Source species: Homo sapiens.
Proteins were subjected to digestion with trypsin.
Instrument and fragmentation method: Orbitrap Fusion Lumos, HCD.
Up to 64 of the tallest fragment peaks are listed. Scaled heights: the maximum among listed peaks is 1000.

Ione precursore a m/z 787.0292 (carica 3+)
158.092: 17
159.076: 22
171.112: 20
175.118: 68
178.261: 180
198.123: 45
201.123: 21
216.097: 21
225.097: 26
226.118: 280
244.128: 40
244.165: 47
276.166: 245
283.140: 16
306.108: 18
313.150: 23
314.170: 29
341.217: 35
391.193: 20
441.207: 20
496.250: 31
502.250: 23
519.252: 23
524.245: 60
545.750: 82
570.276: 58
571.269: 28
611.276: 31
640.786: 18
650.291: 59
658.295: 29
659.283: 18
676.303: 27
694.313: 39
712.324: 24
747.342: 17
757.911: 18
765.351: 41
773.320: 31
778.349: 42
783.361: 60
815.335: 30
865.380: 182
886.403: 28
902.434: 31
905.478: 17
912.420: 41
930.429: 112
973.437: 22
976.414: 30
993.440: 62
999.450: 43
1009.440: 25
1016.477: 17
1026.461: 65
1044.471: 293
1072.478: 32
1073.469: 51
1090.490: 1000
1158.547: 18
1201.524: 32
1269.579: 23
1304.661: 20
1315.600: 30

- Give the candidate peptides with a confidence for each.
  ASLN(deam)HSTAFNPQPQSQMQDTR, highly likely

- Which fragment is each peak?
  158.092 y1-NH3, 159.076 b2, 175.118 y1, 198.123 int PQ-CO, 201.123 int SL, 216.097 int QS, 225.097 int HS, 226.118 int PQ, 244.165 a3, 276.166 y2, 313.150 int PQS, 391.193 y3, 441.207 int QPQS, 496.250 a5, 519.252 y4, 524.245 b5, 545.750 y9++, 571.269 b11++, 611.276 b6, 650.291 y5, 694.313 b7-H2O, 712.324 b7, 765.351 b8-H2O, 778.349 y6, 783.361 b8, 865.380 y7, 902.434 a9, 912.420 b9-H2O, 930.429 b9, 976.414 y8-NH3, 993.440 y8, 1016.477 a10, 1026.461 b10-H2O, 1044.471 b10, 1072.478 y9-H2O, 1073.469 y9-NH3, 1090.490 y9, 1201.524 y10-NH3, 1269.579 b12, 1315.600 y11

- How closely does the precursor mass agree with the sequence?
  Error 0.0 ppm vs. calculated m/z 787.0292.

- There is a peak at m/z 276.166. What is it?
  m/z 276.166 corresponds to y2, i.e. the last 2 residues (TR), charge 1+.

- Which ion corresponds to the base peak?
  The peak at m/z 1090.490 belongs to y9, i.e. the last 9 residues (PQSQMQDTR), charge 1+.

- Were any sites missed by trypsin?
  Count: 0.